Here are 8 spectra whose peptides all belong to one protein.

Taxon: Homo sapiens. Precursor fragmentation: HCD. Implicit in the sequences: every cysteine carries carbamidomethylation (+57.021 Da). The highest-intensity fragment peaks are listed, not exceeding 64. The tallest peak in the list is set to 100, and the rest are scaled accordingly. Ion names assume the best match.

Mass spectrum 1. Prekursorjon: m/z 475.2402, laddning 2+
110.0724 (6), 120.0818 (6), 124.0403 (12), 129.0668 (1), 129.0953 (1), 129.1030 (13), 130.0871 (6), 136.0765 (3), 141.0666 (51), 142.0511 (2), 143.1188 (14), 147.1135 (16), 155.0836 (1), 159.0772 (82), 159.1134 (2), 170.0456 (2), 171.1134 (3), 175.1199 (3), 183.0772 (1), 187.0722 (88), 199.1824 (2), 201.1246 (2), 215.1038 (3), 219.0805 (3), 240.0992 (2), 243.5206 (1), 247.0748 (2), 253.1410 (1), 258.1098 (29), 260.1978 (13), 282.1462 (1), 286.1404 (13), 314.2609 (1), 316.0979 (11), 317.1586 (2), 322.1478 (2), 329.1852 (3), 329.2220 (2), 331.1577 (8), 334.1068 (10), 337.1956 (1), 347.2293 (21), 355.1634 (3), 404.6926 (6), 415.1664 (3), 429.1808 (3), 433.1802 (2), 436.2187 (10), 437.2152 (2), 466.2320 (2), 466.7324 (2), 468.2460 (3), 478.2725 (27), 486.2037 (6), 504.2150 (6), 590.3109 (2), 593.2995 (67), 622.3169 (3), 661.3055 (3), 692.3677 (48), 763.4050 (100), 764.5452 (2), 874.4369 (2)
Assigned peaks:
y1	147.1135
y2	260.1978
y3	347.2293
y4	478.2725
y5	593.2995
y6	692.3677
y7	763.4050
b2	187.0722
b3	258.1098
y1-H2O	129.1030
y1-NH3	130.0871
y3-H2O	329.2220
y8-H2O	874.4369
b3-H2O	240.0992
a2	159.0772
prec-H2O++	466.2320
int(AV-CO)	143.1188
int(AV)	171.1134
int(SI)	201.1246
int(VD)	215.1038
int(MS)	219.0805
int(DM)	247.0748
int(AVD)	286.1404
int(DMS-H2O)	316.0979
int(DMS)	334.1068
int(VDMS)	433.1802
prec-H2O++ isotope	466.7324
ID: GEAVDMSIK
Certainty: near certain
Other candidates: none

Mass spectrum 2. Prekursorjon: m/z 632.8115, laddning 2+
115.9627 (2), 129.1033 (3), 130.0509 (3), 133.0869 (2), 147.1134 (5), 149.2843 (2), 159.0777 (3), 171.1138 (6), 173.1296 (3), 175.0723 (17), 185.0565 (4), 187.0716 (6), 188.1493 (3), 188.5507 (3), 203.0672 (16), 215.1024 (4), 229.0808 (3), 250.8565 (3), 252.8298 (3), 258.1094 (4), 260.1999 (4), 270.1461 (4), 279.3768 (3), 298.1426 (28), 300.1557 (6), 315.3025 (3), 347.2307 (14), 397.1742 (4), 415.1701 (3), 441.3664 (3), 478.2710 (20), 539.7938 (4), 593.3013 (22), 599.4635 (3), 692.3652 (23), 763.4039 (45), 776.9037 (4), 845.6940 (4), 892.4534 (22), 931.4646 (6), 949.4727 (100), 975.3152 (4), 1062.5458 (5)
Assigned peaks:
y1	147.1134
y2	260.1999
y3	347.2307
y4	478.2710
y5	593.3013
y6	692.3652
y7	763.4039
y8	892.4534
y9	949.4727
y10	1062.5458
b2	203.0672
y1-H2O	129.1033
y9-H2O	931.4646
b2-H2O	185.0565
b3-H2O	298.1426
a2	175.0723
int(GE-CO)	159.0777
int(LG)	171.1138
int(GE)	187.0716
int(VD)	215.1024
int(GEA)	258.1094
int(LGE)	300.1557
ID: DSLGEAVDMSIK
Certainty: near certain
Other candidates: none

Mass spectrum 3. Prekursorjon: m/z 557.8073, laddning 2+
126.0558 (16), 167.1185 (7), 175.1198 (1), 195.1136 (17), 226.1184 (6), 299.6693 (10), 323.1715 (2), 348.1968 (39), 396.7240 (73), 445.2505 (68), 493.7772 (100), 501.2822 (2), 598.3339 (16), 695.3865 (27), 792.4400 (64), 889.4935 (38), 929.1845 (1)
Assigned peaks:
y1	175.1198
y5	501.2822
y6	598.3339
y6++	299.6693
y7	695.3865
y7++	348.1968
y8	792.4400
y8++	396.7240
y9	889.4935
y9++	445.2505
y10++	493.7772
b3	226.1184
b4	323.1715
int(PP-CO)	167.1185
int(PP)	195.1136
ID: GAPPPPPSAPAR
Certainty: near certain
Other candidates: none

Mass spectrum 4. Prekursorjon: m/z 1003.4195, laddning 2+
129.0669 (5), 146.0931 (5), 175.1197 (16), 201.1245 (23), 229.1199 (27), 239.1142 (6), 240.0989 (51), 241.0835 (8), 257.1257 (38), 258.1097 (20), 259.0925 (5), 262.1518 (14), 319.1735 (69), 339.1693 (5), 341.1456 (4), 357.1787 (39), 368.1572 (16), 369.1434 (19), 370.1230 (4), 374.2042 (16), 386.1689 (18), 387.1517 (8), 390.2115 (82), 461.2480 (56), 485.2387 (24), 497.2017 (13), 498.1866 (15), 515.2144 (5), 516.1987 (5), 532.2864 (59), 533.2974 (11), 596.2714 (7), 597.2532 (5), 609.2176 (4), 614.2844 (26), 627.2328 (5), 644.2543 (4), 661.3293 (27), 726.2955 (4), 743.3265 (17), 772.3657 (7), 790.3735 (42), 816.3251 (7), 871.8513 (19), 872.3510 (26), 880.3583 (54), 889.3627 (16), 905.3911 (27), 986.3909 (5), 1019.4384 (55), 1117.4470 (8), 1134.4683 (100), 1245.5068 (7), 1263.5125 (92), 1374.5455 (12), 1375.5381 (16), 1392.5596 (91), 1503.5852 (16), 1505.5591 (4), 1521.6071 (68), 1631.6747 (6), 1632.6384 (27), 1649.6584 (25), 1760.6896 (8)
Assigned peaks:
y1	175.1197
y2	262.1518
y3	319.1735
y4	390.2115
y5	461.2480
y6	532.2864
y7	661.3293
y8	790.3735
y10	1019.4384
y11	1134.4683
y12	1263.5125
y13	1392.5596
y14	1521.6071
y15	1649.6584
y16++	889.3627
b2	229.1199
b3	357.1787
b4	485.2387
b5	614.2844
b6	743.3265
y8-H2O	772.3657
y11-NH3	1117.4470
y12-H2O	1245.5068
y13-H2O	1374.5455
y13-NH3	1375.5381
y14-H2O	1503.5852
y15-NH3	1632.6384
y15-H2O++	816.3251
y16-NH3	1760.6896
y16-H2O++	880.3583
b3-H2O	339.1693
b5-H2O	596.2714
b5-NH3	597.2532
b6-NH3	726.2955
a2	201.1245
int(AG)	129.0669
int(EQ-H2O)	240.0989
int(EE-H2O)	241.0835
int(QQ)	257.1257
int(EQ)	258.1097
int(EE)	259.0925
int(EQQ-H2O)	368.1572
int(QEE-H2O)	369.1434
int(EQQ)	386.1689
int(QEE)	387.1517
int(EQQE)	515.2144
int(QEEE)	516.1987
ID: VEQQEEEDNDEEAAAGSR
Certainty: near certain
Other candidates: none

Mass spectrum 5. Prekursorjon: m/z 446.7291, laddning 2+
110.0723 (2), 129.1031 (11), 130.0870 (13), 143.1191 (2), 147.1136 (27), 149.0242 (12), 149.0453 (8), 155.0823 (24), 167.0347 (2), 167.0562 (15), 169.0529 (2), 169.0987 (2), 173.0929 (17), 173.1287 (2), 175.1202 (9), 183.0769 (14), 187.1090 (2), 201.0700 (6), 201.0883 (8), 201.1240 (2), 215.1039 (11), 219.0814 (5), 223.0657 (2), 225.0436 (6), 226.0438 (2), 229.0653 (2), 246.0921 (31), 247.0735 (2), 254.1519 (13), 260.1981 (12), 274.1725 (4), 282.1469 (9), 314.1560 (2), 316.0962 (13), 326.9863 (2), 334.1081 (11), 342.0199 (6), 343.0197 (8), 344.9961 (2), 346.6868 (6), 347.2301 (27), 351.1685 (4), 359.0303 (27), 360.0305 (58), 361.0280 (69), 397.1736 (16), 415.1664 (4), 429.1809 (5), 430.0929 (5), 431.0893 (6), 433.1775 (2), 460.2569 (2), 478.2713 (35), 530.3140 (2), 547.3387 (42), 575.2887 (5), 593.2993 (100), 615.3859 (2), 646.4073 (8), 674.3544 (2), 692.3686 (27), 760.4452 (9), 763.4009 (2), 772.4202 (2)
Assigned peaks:
y1	147.1136
y2	260.1981
y3	347.2301
y4	478.2713
y5	593.2993
y6	692.3686
y6++	346.6868
y7	763.4009
b2	201.0883
y1-H2O	129.1031
y1-NH3	130.0870
y4-H2O	460.2569
y5-H2O	575.2887
y6-H2O	674.3544
b2-H2O	183.0769
b3-H2O	282.1469
b4-H2O	397.1736
a2	173.0929
int(SI-CO)	173.1287
int(VD-CO)	187.1090
int(MS-H2O)	201.0700
int(SI)	201.1240
int(VD)	215.1039
int(MS)	219.0814
int(DM)	247.0735
int(DMS-H2O)	316.0962
int(DMS)	334.1081
int(VDMS)	433.1775
ID: EAVDMSIK
Certainty: near certain
Other candidates: none

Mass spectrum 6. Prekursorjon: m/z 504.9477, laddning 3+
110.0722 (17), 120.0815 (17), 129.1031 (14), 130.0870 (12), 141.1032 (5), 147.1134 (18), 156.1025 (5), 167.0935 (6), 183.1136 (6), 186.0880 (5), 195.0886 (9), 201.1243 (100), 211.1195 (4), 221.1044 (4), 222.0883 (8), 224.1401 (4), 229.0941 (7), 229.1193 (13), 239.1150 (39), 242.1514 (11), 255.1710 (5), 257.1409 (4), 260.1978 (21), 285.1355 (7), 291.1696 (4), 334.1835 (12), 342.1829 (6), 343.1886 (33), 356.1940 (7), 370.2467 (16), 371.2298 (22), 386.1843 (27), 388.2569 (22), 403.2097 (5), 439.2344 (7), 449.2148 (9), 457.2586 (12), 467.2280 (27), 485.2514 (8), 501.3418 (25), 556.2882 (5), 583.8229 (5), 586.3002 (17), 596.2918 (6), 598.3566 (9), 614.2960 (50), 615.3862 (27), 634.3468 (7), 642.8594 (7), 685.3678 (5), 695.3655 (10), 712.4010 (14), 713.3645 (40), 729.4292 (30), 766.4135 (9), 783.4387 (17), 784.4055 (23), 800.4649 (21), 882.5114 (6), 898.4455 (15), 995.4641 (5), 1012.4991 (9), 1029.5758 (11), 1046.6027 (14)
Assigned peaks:
y1	147.1134
y2	260.1978
y3	388.2569
y4	501.3418
y5	615.3862
y6	729.4292
y7	800.4649
y9	1046.6027
y11++	642.8594
b2	229.1193
b4	467.2280
b5	614.2960
b6	713.3645
b7	784.4055
b8	898.4455
y1-H2O	129.1031
y1-NH3	130.0870
y3-H2O	370.2467
y3-NH3	371.2298
y5-NH3	598.3566
y6-NH3	712.4010
y7-NH3	783.4387
y8-NH3	882.5114
y9-NH3	1029.5758
y10-NH3++	583.8229
y11-NH3++	634.3468
b4-H2O	449.2148
b9-NH3	995.4641
a2	201.1243
a4	439.2344
a5	586.3002
a6	685.3678
int(AN)	186.0880
int(TH-CO)	211.1195
int(TH-H2O)	221.1044
int(NN)	229.0941
int(TH)	239.1150
int(LQ)	242.1514
int(HF-CO)	257.1409
int(HF)	285.1355
int(NLQ)	356.1940
int(THF)	386.1843
int(THFV)	485.2514
H immonium	110.0722
F immonium	120.0815
ID: DLTHFVANNLQLK
Certainty: near certain
Other candidates: none

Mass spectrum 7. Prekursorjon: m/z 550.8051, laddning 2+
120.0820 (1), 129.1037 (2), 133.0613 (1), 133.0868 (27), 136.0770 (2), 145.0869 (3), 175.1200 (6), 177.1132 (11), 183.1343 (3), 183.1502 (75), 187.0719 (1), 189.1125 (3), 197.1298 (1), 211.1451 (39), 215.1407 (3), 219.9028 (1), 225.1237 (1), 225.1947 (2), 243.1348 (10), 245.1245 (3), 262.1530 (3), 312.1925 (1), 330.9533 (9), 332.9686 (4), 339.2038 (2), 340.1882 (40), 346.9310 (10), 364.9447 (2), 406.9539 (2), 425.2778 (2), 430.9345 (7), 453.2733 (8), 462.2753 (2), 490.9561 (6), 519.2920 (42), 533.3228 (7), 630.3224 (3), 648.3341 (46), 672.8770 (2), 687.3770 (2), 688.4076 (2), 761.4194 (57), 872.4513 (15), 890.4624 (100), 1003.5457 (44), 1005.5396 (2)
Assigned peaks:
y1	175.1200
y2	262.1530
y5	519.2920
y6	648.3341
y7	761.4194
y8	890.4624
y9	1003.5457
b2	211.1451
b3	340.1882
b4	453.2733
y2-NH3	245.1245
y6-H2O	630.3224
y8-H2O	872.4513
a2	183.1502
a3	312.1925
a4	425.2778
int(EG)	187.0719
int(LE-CO)	215.1407
int(LE-H2O)	225.1237
int(LE)	243.1348
ID: PLELEGTVSR
Certainty: near certain
Other candidates: none

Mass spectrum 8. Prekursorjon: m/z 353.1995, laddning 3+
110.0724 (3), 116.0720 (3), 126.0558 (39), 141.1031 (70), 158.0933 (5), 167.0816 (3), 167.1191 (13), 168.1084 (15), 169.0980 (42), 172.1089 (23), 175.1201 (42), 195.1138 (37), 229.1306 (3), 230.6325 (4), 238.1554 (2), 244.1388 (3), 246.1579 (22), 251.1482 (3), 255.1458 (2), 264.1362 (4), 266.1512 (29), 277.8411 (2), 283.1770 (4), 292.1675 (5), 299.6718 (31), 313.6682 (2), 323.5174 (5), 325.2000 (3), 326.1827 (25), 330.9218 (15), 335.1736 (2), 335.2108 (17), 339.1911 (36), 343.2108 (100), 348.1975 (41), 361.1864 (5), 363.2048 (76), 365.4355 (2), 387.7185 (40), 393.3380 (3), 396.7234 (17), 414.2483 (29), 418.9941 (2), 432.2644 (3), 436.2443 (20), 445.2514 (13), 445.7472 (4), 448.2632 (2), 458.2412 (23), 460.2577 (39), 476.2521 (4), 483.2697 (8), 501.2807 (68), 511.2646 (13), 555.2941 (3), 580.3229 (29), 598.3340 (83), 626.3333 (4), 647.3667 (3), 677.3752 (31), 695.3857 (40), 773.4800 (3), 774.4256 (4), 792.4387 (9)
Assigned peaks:
y1	175.1201
y2	246.1579
y3	343.2108
y3++	172.1089
y4	414.2483
y5	501.2807
y6	598.3340
y6++	299.6718
y7	695.3857
y7++	348.1975
y8	792.4387
y8++	396.7234
y9++	445.2514
b2	169.0980
b3	266.1512
b4	363.2048
b5	460.2577
y1-NH3	158.0933
y2-NH3	229.1306
y3-H2O	325.2000
y3-NH3	326.1827
y5-H2O	483.2697
y6-H2O	580.3229
y7-H2O	677.3752
y7-H2O++	339.1911
y8-H2O	774.4256
y8-H2O++	387.7185
y9-H2O++	436.2443
b7-H2O	626.3333
a2	141.1031
a3	238.1554
a4	335.2108
a5	432.2644
int(PP-CO)	167.1191
int(PP)	195.1138
int(PPP)	292.1675
int(PPPPS)	476.2521
ID: APPPPPSAPAR
Certainty: near certain
Other candidates: none

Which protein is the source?
BLOC-1-related complex subunit 6 (BORCS6, Q96GS4).

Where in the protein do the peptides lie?
VEQQEEEDNDEEAAAGSR (137-154), PLELEGTVSR (200-209), DLTHFVANNLQLK (212-224), GAPPPPPSAPAR (229-240), APPPPPSAPAR (230-240), DSLGEAVDMSIK (305-316), GEAVDMSIK (308-316), EAVDMSIK (309-316).

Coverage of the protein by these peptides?
Coverage 18% (65/357 residues).